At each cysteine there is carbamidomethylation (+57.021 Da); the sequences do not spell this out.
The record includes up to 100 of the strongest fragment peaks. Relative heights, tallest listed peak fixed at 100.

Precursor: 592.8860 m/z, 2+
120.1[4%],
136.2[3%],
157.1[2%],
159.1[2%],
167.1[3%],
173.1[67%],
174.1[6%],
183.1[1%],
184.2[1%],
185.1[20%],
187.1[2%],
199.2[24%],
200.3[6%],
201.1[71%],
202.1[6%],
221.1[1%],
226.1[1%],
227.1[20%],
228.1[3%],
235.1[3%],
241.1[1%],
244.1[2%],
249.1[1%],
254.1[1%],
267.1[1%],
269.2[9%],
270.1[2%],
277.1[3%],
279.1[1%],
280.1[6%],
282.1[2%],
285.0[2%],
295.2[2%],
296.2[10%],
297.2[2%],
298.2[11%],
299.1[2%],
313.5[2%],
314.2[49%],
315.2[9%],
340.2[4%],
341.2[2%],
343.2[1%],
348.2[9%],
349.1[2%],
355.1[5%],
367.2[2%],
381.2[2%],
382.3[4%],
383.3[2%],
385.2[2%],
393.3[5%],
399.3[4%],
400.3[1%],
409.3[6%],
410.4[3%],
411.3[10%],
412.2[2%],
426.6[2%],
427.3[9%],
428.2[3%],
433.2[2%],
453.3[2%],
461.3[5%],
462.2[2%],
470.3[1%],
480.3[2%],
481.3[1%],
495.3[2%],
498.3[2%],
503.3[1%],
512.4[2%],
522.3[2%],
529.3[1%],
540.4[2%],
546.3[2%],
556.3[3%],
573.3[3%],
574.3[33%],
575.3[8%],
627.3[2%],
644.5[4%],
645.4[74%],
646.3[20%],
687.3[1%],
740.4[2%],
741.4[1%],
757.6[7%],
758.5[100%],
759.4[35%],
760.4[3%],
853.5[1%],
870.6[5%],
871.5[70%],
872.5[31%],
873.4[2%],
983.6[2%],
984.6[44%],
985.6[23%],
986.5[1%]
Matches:
  SLLLLAYLIR(+10.01) - very strong
Mods: a heavy SILAC label on R10
Elemental formula: C51[13C]6H99N9[15N]4O13
Theoretical neutral mass: 1183.7568 Da
Mass error: +0.5 ppm
Bond coverage: 8 of 9
Taxon: Homo sapiens
Stretches of unproven order: S1-L2
What each peak is: 136.2 -> imm(Y), 167.1 -> y1-H2O, 173.1 -> a2, 185.1 -> y1, 201.1 -> b2, 280.1 -> y2-H2O, 296.2 -> b3-H2O, 298.2 -> y2, 314.2 -> b3, 393.3 -> y3-H2O, 399.3 -> a4, 409.3 -> b4-H2O, 411.3 -> y3, 412.2 -> y3 13C, 427.3 -> b4, 428.2 -> b4 13C, 556.3 -> y4-H2O, 574.3 -> y4, 575.3 -> y4 13C, 627.3 -> y5-H2O, 645.4 -> y5, 646.3 -> y5 13C, 758.5 -> y6, 759.4 -> y6 13C, 871.5 -> y7, 872.5 -> y7 13C, 984.6 -> y8, 985.6 -> y8 13C

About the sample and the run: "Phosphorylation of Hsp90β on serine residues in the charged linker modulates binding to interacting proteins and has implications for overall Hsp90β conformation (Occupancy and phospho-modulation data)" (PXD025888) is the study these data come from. Sample origin: Homo sapiens. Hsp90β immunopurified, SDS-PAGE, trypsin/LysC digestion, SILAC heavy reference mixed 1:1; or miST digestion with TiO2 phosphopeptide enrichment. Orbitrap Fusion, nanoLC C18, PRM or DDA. Spectrometer: Orbitrap Fusion. Expect fragment mass errors of up to 0.5 m/z.